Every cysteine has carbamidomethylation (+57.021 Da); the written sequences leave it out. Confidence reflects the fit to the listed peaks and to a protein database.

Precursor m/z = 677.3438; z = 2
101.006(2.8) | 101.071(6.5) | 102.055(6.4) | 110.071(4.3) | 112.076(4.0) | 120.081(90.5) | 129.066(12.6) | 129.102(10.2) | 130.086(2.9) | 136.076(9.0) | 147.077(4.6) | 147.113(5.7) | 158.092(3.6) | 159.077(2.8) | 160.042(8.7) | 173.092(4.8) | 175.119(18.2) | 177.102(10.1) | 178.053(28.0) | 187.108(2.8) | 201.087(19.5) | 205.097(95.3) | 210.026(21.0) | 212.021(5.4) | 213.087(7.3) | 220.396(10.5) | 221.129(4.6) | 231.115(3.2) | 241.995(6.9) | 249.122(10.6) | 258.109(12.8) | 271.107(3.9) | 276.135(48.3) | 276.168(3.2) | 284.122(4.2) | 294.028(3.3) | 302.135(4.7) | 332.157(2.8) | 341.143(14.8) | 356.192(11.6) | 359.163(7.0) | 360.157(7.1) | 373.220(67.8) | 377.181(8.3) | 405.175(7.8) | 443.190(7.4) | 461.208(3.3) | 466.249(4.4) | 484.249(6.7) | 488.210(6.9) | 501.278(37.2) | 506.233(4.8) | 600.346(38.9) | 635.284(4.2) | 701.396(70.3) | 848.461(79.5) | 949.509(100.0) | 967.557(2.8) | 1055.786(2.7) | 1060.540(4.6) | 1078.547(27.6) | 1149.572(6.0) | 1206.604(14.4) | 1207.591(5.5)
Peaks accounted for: {"175.12": "y1", "276.17": "y2", "373.22": "y3", "501.28": "y4", "600.35": "y5", "701.40": "y6", "848.46": "y7", "949.51": "y8", "1078.55": "y9", "1149.57": "y10", "1206.60": "y11", "205.10": "b2", "276.14": "b3", "405.18": "b4", "506.23": "b5", "158.09": "y1-NH3", "356.19": "y3-NH3", "484.25": "y4-NH3", "466.25": "y8-H2O 2+", "1060.54": "y9-H2O", "488.21": "b5-H2O", "635.28": "b6-H2O", "177.10": "a2", "377.18": "a4", "129.07": "GA internal", "173.09": "AE-CO internal", "201.09": "AE internal", "221.13": "TF-CO internal", "249.12": "TF internal", "258.11": "GAE internal", "284.12": "AET-H2O internal", "302.14": "AET internal", "101.07": "Q immonium", "102.06": "E immonium", "120.08": "F immonium"}
Top candidate: FGAETFTVQPTR - confident, 99%
Modifications: none
Theoretical neutral mass: 1352.6725 Da
Mass error: +0.4 ppm
Cleavages seen: 11 of 11
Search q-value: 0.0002
Precursor neutral mass: 1352.673 Da
Residues whose order the peaks leave open: none

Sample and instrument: The digest was prepared with trypsin. Acquisition instrument: Orbitrap Fusion. These are deconvoluted peaks, so an ion of higher charge, the precursor included, can appear at its 1+ m/z.